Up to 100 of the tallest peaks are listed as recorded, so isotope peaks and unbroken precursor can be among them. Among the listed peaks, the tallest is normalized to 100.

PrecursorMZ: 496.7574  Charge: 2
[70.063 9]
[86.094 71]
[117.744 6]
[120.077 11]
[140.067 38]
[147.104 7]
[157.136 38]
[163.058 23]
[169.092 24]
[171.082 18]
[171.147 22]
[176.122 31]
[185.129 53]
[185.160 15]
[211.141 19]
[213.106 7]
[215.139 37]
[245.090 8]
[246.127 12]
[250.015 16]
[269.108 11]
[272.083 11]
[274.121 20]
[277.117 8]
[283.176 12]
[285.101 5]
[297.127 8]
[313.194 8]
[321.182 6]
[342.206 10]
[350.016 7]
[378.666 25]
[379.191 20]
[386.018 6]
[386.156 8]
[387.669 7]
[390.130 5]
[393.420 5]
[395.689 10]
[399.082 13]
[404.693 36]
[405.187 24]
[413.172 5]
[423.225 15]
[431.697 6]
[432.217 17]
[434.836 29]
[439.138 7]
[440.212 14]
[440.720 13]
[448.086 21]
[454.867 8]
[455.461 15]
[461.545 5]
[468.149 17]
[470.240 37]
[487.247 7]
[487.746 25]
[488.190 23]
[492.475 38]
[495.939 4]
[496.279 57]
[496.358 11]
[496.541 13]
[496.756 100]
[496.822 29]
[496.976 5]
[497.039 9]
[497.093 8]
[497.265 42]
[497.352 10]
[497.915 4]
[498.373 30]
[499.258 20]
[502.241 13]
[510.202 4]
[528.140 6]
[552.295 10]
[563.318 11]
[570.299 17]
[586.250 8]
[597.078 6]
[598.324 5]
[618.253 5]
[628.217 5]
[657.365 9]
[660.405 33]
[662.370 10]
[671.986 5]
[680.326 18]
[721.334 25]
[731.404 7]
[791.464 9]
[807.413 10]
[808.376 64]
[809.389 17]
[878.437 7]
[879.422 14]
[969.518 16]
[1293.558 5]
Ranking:
1) LAQEQFEK	0.90
Molecular formula: C44H69N11O15
Calculated mass: 991.4975 Da
Mass error: +2.8 ppm
Bonds covered: 4 of 7
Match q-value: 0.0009
Neutral mass: 991.500 Da
Ion assignments: 86.09 Imm-L/I; 157.14 a2; 185.13 b2; 395.69 y6-H2O++; 404.69 y6++; 423.23 y3; 431.70 y7-NH3++; 440.21 y7++; 487.75 p-H2O++; 496.76 p++; 570.30 b5; 680.33 y5; 808.38 y6; 879.42 y7

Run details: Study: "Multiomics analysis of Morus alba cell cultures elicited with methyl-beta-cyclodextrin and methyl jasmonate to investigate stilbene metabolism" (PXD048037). Sample source (organism): Morus alba. Protein cleavage by trypsin. Fragment spectra were generated by CID and measured on 6550 iFunnel Q-TOF LC/MS.